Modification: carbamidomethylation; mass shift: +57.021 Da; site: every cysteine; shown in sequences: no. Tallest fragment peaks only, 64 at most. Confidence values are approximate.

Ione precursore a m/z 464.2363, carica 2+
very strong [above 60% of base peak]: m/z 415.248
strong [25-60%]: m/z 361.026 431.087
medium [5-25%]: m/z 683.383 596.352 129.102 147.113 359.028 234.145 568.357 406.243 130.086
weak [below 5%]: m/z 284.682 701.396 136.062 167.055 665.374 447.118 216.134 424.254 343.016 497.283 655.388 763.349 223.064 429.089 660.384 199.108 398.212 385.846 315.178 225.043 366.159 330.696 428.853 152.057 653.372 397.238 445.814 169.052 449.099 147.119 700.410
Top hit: ASRLS[Phospho]VSK (prob. 95%)
Mods: phosphorylation on S5
Calculated mass: 926.4586 Da
Precursor error: -0.6 ppm
Cleavages seen: 3 of 7
Neutral mass: 926.458 Da
Fragment annotation: 129.102 y1-H2O | 130.086 y1-NH3 | 147.113 y1 | 216.134 y2-H2O | 234.145 y2 | 315.178 b3 | 415.248 prec-H3PO4 2+ | 497.283 b5-H3PO4 | 596.352 b6-H3PO4 | 683.383 b7-H3PO4 | 763.349 b7-H2O

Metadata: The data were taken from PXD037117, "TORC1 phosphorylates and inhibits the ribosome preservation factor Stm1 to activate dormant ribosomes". The study's record names Saccharomyces cerevisiae and Homo sapiens. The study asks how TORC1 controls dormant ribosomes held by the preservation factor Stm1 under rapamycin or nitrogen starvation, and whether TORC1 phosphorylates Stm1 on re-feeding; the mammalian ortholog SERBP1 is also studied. Experimental condition: extract: phosphopeptides (Fe(III)-IMAC enrichment). MS used: Orbitrap Fusion Lumos.